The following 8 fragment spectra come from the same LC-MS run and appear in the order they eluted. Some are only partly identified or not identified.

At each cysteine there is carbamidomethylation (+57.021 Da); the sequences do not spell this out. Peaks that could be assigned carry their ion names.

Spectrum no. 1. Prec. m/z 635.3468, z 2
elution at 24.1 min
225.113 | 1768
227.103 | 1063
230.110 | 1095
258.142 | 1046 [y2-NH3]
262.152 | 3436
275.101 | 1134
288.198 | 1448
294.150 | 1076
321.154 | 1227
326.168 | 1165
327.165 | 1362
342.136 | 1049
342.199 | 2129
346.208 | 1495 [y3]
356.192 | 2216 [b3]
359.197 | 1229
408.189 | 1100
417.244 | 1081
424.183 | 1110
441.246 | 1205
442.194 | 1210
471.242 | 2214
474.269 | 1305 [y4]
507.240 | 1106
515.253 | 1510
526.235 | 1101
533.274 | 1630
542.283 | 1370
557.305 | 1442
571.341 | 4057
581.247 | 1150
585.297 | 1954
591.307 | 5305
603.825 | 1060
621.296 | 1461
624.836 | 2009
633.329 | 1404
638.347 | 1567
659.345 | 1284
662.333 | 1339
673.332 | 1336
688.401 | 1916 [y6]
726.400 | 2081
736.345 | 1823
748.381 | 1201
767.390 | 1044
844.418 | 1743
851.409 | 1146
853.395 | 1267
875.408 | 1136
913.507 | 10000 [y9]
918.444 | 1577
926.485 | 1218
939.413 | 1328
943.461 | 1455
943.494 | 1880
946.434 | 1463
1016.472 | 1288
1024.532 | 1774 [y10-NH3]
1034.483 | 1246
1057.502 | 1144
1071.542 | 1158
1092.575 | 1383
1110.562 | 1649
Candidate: NLQPGATLQAQK at M+1
Est. probability: 55%
Other candidates: other (45%)

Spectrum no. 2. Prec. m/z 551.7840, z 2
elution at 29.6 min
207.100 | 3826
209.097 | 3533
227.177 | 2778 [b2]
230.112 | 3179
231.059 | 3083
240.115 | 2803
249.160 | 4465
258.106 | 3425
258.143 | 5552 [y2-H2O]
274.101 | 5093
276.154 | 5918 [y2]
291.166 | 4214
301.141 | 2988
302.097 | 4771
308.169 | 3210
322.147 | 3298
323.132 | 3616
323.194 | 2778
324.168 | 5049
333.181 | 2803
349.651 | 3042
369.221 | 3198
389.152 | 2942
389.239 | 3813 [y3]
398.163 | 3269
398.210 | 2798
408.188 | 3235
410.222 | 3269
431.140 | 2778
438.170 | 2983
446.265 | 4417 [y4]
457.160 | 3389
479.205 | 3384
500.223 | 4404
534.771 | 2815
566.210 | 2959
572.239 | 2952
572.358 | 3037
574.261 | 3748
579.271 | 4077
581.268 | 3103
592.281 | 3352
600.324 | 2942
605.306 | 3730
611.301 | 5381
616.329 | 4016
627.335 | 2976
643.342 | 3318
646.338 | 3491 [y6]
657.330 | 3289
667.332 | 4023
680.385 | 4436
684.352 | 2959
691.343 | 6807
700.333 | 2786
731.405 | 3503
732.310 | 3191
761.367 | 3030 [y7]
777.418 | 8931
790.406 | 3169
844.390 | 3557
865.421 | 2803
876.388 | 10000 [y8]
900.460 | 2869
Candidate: LIDDAEGLEK
Est. probability: 99%
Other candidates: none close
Molecular formula: C47H79N11O19 | Order not fixed by the main ion series: A5-E6, E9-K10

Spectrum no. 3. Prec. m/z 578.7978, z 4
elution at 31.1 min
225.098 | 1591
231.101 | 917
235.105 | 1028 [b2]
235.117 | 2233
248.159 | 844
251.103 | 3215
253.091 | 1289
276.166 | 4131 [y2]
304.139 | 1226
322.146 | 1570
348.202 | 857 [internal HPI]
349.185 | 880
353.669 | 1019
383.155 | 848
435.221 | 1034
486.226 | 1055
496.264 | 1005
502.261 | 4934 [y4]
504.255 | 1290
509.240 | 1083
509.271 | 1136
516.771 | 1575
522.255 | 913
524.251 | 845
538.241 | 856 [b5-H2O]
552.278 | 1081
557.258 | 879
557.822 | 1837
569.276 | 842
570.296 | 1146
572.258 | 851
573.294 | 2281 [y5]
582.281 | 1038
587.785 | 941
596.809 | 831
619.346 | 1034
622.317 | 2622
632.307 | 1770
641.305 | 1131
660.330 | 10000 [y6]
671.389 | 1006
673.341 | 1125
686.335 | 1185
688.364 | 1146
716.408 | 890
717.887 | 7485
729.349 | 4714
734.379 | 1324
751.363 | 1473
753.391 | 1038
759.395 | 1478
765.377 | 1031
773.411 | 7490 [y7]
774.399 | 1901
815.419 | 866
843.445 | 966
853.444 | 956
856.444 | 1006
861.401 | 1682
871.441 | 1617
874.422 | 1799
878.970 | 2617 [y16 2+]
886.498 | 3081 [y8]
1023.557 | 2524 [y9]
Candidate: YASPHPILASHN(+0.98)HILSAPETR
Est. probability: 80%
Other candidates: other (20%)

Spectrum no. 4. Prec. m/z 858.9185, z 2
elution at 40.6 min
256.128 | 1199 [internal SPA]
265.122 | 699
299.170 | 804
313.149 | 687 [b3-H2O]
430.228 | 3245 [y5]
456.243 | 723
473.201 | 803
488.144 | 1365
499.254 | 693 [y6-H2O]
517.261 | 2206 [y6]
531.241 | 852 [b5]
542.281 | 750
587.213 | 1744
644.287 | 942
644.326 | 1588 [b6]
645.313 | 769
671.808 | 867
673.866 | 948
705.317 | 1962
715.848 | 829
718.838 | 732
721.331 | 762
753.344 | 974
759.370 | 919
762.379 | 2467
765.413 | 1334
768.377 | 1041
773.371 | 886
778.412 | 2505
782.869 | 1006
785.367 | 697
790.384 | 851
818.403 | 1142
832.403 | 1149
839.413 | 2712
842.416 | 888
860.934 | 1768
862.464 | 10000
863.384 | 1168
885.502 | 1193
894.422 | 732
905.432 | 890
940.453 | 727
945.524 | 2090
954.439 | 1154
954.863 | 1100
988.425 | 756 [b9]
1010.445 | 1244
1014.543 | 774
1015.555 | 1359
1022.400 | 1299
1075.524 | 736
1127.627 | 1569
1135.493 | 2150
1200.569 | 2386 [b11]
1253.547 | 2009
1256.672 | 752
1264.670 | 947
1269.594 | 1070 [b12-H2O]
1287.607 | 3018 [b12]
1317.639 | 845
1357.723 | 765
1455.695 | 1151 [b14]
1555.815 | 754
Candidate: DKSEAIDNDVISPAVGS
Est. probability: 90%
Other candidates: none close
Molecular formula: C71H117N19O30 | Order not fixed by the main ion series: D1-A5, D7-D9, V10-I11, P13-A14, V15-S17

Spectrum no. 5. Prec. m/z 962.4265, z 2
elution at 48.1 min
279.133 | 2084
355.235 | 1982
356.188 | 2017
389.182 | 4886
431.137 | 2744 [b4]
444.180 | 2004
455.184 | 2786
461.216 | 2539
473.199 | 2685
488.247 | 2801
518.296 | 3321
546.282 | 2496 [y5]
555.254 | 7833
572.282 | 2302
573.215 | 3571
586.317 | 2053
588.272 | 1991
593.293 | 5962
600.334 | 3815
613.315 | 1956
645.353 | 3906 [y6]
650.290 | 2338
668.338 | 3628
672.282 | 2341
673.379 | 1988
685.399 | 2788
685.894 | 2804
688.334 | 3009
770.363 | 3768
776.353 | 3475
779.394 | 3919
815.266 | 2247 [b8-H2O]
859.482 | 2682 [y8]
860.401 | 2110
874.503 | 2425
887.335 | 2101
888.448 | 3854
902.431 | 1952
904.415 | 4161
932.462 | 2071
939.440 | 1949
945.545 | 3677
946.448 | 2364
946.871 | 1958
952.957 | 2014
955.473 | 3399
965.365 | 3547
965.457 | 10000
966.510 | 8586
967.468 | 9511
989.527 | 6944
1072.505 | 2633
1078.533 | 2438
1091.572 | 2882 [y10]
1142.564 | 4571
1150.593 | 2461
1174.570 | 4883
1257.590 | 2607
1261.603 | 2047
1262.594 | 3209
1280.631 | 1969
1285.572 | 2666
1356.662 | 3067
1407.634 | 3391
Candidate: N(+0.98)GEEDTGETMTLVQAAEK
Est. probability: 70%
Other candidates: other (30%)

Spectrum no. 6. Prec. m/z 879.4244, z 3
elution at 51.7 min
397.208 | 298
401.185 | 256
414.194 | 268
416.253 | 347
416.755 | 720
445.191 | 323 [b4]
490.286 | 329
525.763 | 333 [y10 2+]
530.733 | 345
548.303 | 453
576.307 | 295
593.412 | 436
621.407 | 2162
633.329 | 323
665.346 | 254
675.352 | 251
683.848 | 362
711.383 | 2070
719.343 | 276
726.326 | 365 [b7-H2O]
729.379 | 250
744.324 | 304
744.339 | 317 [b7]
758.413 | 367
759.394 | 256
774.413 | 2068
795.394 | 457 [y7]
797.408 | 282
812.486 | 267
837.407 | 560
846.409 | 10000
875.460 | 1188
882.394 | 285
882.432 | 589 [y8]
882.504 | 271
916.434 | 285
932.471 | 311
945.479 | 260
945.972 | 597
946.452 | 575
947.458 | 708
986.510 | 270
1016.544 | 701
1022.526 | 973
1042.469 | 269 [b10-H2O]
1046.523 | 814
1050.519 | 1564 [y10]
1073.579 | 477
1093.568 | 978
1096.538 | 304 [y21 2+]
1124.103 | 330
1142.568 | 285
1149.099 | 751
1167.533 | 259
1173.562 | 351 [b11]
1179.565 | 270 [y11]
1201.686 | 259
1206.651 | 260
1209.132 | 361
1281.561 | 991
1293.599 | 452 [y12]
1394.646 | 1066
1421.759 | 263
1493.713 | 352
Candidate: (+42.01)-LSSDPTTTSQLVANEPASFTGSEVR
Est. probability: 40%
Other candidates: other (60%)

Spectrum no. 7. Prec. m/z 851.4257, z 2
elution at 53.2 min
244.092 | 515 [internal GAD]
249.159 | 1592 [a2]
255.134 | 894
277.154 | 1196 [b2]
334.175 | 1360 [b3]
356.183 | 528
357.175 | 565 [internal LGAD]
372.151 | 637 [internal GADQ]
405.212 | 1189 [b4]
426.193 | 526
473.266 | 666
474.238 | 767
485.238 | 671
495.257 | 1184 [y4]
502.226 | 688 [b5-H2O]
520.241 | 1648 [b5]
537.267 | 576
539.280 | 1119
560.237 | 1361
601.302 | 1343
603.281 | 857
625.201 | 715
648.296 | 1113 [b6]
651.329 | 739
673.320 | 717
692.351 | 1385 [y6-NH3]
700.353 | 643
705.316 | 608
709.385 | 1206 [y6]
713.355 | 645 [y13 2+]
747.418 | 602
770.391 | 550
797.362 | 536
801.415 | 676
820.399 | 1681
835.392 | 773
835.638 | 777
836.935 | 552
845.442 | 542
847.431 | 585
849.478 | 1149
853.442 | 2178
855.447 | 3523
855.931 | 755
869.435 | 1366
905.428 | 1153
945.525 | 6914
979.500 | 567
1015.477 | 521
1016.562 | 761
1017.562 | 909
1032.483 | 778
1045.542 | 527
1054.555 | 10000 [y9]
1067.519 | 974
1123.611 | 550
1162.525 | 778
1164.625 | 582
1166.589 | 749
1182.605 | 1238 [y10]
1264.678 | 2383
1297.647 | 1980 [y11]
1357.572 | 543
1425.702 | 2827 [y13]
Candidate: YLGADQPTFTLNFSK
Est. probability: 99%
Other candidates: none close
Molecular formula: C79H116N18O24 | Order not fixed by the main ion series: Y1-L2, P7-F9, T10-L11, N12-K15

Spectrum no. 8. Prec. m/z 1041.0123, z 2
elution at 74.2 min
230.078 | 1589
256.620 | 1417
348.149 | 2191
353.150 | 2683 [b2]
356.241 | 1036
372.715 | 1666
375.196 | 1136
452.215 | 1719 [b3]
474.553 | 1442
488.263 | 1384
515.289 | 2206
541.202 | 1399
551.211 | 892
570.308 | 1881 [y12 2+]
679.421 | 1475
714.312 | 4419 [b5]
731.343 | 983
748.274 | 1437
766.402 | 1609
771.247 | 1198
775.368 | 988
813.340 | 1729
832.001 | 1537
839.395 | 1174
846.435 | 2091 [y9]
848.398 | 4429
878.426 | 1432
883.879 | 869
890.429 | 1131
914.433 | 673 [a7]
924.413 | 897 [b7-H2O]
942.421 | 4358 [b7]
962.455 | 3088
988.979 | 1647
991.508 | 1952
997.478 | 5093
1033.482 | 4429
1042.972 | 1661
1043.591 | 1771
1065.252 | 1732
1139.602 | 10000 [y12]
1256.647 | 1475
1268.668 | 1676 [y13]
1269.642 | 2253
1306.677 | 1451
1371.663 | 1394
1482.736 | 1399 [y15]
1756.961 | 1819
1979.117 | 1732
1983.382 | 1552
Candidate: (+42.01)-YFVFDVEPPVGEATVGGQK
Est. probability: 35%
Other candidates: other (65%)

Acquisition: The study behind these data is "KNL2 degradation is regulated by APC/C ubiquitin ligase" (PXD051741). Sample organism: Arabidopsis thaliana. Sample details: extract: IgG bead affinity purification, in-gel tryptic digest. The protease used was trypsin. The spectra were recorded on maXis.